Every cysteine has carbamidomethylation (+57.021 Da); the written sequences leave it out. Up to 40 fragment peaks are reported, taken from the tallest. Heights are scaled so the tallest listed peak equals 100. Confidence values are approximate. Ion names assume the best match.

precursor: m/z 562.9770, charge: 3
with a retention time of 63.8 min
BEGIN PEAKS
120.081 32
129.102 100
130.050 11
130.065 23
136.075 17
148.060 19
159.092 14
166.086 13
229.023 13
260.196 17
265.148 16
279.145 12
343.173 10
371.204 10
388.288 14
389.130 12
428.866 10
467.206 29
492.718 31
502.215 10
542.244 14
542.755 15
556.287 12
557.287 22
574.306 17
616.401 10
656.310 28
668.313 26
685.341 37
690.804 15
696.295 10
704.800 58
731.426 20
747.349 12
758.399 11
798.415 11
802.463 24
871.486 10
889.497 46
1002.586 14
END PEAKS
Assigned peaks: 260.196 is y2; 388.288 is y3; 616.401 is y5; 731.426 is y6; 802.463 is y7; 889.497 is y8; 1002.586 is y9; 371.204 is b3; 557.287 is b4; 279.145 is b4++; 685.341 is b5; 343.173 is b5++; 798.415 is b6; 871.486 is y8-H2O; 668.313 is b5-NH3; 389.130 is int. SADD; 556.287 is int. QWQL; 159.092 is immonium W
Peptide candidates:
1. KNQWQLSADDLKKL 0.99
Cleavages seen: 9 of 13; Protein's organism: Homo sapiens; Residues whose order the peaks leave open: K1-Q3, D10-L11, K13-L14

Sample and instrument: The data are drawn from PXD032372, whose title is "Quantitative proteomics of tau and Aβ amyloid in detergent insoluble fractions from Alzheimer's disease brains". In terms of species, the sample is from Homo sapiens. Sample details: material: frontal cortex; clinical group: Alzheimer's disease. Enzyme: Lys-N. Recorded with HCD fragmentation (instrument: Orbitrap Eclipse).